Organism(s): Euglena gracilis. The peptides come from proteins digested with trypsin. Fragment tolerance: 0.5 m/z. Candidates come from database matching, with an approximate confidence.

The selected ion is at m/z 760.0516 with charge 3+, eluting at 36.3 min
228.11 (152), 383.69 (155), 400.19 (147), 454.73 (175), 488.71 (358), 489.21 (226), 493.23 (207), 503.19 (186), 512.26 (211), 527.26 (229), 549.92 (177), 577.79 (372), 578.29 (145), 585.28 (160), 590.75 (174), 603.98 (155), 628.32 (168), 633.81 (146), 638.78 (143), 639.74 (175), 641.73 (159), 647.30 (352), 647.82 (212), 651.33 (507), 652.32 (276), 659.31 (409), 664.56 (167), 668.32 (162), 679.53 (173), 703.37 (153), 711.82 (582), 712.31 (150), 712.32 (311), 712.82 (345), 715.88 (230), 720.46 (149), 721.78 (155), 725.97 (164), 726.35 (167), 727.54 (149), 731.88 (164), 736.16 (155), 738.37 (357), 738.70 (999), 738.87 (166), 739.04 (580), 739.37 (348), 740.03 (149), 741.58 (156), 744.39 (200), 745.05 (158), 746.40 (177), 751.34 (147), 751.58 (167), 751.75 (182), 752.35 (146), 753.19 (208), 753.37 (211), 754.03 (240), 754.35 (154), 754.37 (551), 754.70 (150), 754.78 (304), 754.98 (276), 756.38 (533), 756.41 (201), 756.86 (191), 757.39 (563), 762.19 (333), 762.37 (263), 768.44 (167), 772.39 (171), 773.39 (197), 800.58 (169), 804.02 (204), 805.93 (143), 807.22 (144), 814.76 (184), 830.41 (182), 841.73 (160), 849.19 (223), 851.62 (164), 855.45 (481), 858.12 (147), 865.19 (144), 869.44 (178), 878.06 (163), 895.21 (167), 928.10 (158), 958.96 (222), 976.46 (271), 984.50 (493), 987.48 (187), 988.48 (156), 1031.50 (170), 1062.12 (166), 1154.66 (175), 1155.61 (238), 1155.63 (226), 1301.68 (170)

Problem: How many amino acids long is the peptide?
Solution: 21 residues.

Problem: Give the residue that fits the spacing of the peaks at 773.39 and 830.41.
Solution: The residue mass of glycine (G) is 57.02, which matches the gap of 57.02.

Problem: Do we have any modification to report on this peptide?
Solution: Yes (oxidation on M6 and oxidation on M9).

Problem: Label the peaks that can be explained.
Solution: 628.32 (y6); 756.38 (y7); 855.45 (y8); 984.50 (y9); 1154.66 (y11); 577.79 (y11(2+)); 1301.68 (y12); 512.26 (b5); 659.31 (b6); 773.39 (b7); 830.41 (b8); 489.21 (b9(2+)); 647.82 (b12(2+)); 712.32 (b13(2+)); 762.19 (b14(2+)); 869.44 (b16(2+)); 987.48 (b18(2+)); 651.33 (y12(2+) or y18(3+)); 754.37 (p-18(3+))

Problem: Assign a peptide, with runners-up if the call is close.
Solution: NGRLAM[+15.9949]NGM[+15.9949]FGLEVQSHVTGK
Confidence: 90%

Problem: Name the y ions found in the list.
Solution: y6, y7, y8, y9, y11 and y12.

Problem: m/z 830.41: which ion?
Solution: mz=830.41; ion=b8; description=the first 8 residues (NGRLAMNG), charge 1+

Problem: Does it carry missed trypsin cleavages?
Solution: It contains 1, located after R3.